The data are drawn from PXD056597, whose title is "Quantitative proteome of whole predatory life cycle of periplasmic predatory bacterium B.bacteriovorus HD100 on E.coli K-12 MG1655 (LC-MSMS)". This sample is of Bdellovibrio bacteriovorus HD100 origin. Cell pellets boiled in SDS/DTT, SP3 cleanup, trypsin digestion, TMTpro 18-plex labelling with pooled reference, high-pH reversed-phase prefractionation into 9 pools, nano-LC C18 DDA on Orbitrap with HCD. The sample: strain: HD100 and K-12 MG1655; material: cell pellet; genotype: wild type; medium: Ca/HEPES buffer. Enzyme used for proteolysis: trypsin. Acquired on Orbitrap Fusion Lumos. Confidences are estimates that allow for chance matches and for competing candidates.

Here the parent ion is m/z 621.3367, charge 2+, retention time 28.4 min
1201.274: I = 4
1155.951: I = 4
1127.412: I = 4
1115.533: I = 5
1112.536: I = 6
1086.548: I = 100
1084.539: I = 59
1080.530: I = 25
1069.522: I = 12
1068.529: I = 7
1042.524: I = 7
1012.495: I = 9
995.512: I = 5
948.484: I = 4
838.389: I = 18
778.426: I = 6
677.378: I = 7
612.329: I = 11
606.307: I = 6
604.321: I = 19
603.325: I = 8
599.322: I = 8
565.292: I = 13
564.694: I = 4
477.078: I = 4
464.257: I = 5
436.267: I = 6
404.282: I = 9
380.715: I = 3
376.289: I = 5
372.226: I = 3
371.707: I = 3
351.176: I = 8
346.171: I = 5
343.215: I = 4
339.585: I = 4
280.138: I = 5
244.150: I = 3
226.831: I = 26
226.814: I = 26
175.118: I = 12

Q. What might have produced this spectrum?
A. (+304.21)-VGSETTSTR
Posterior probability: 0.95

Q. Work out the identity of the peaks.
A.
| m/z | ion |
|---|---|
| 838.389 | y(8) |
| 565.292 | y(5) |
| 175.118 | y(1) |
| 612.329 | precursor-H2O²⁺ |
| 404.282 | b(1) |
| 677.378 | b(4) |
| 778.426 | b(5) |
| 346.171 | y(3)-NH3 |
| 376.289 | a(1) |

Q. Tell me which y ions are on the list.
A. y1, y5 and y8.

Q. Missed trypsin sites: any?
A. Count: 0.

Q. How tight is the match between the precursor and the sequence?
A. Theoretical m/z = 621.3365, thus error = +0.4 ppm.

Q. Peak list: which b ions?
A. b1, b4 and b5.